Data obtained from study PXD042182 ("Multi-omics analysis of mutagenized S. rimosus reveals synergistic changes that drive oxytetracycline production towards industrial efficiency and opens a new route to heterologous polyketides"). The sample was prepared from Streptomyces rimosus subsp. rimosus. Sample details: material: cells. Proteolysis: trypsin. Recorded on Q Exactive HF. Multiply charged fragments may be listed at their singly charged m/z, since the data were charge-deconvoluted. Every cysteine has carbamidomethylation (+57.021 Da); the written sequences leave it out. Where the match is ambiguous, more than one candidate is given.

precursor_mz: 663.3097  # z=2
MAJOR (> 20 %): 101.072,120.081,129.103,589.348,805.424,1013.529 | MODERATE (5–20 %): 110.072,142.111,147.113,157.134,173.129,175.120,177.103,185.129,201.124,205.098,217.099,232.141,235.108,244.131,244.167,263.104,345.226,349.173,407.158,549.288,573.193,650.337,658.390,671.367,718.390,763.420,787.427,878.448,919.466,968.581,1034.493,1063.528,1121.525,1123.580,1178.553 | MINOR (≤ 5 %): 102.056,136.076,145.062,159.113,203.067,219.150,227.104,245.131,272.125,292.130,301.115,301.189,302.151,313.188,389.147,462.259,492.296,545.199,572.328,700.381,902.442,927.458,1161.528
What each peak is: 102.056 is Imm-E, 120.081 is Imm-F, 145.062 is internal GS, 175.120 is y1, 177.103 is a2, 203.067 is internal SD, 205.098 is b2, 227.104 is internal EP, 232.141 is y2, 245.131 is internal PF, 292.130 is b3, 345.226 is y3, 389.147 is b4-H2O, 407.158 is b4, 492.296 is y4, 589.348 is y5, 700.381 is y6-H2O, 718.390 is y6, 805.424 is y7, 902.442 is y8-NH3, 919.466 is y8, 1034.493 is y9, 1121.525 is y10, 1161.528 is y11-NH3, 1178.553 is y11
Best candidate: FGSDNSEPFLGR
Probability: 99%
Competing matches: -
Elemental formula: C58H84N16O20; Theoretical neutral mass: 1324.6048 Da; Backbone bonds with an ion: 11 of 11; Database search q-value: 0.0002; Protein: ATP-dependent zinc metalloprotease FtsH (ftsH1, A0ABY3Z1S7); Organism: Streptomyces rimosus; Observed mass: 1324.605 Da; Stretches of unproven order: none